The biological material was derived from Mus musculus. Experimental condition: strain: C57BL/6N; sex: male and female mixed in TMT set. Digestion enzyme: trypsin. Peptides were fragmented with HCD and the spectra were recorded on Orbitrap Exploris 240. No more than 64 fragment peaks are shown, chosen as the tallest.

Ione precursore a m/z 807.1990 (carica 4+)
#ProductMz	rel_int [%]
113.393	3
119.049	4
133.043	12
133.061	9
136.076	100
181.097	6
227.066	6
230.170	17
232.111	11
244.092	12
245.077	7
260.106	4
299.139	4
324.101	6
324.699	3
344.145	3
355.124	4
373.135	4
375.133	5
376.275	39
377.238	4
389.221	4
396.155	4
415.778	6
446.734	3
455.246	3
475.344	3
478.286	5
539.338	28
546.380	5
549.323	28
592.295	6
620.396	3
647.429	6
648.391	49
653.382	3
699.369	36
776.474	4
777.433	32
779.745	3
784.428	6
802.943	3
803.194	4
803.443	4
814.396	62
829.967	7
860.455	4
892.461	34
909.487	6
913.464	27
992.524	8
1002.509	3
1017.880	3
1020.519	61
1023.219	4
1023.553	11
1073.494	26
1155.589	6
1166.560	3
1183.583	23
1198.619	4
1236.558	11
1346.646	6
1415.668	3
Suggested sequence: (+229.16)-GSVK(+229.16)PYTNFDAERDALNIETAVK(+229.16), probability 0.90
Molecular formula: C135[13C]12H236N33[15N]3O44; Calculated mass: 3224.7650 Da; Precursor error: +0.6 ppm; Explained intensity: 27%; Backbone bonds with an ion: 9 of 22; Protein's organism: Mus musculus; Observed mass: 3224.767 Da; Peptide ends: one end was not made by the enzyme; Residues whose order the peaks leave open: G1-K4, P5-N8, F9-D10, A11-N17
Identified fragments: 136.08 = Y immonium | 230.17 = tag ion | 376.28 = y1 | 415.78 = b4++ | 475.34 = y2 | 546.38 = y3 | 647.43 = y4 | 653.38 = b8++ | 776.47 = y5 | 779.75 = b17+++ | 784.43 = b10++ | 802.94 = p-NH3++++ | 803.19 = p-NH3++++ isotope | 803.44 = p-NH3++++ 2nd isotope | 829.97 = y13++ | 860.46 = b19+++ | 1198.62 = y19++